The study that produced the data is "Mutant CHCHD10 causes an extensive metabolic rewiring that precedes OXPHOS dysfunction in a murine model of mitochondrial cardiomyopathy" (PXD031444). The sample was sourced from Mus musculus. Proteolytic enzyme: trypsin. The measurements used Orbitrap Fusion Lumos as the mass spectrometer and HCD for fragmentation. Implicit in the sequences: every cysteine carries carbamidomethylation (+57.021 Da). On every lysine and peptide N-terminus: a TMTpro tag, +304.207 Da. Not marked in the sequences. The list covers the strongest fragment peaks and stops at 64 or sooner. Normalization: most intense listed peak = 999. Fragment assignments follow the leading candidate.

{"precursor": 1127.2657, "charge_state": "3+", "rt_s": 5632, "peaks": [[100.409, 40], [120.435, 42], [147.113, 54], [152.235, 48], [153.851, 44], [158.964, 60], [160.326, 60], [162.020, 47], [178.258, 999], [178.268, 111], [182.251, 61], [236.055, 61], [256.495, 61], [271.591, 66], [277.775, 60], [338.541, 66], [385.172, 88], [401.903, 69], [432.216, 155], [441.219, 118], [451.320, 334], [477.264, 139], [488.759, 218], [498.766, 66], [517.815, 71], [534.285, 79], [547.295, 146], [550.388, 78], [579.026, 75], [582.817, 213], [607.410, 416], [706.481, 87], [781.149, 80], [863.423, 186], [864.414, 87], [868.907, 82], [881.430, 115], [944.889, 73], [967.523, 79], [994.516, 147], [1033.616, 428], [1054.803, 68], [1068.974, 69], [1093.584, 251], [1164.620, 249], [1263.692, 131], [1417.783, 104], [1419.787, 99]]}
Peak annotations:
451.320 y1
550.388 y2
607.410 y3
706.481 y4
1033.616 y7
1417.783 y11
477.264 b2
534.285 b3
881.430 b6
994.516 b7
1093.584 b8
1164.620 b9
1263.692 b10
863.423 b6-H2O
385.172 APSE internal
Best match: GDGPYSLVAVINSAQDAPSEAPTEVGVK
Confidence in the match: 0.90
Chemical formula: C136[13C]14H241N33[15N]4O50
Mass error: -1.5 ppm
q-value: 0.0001
Observed mass: 3378.775 Da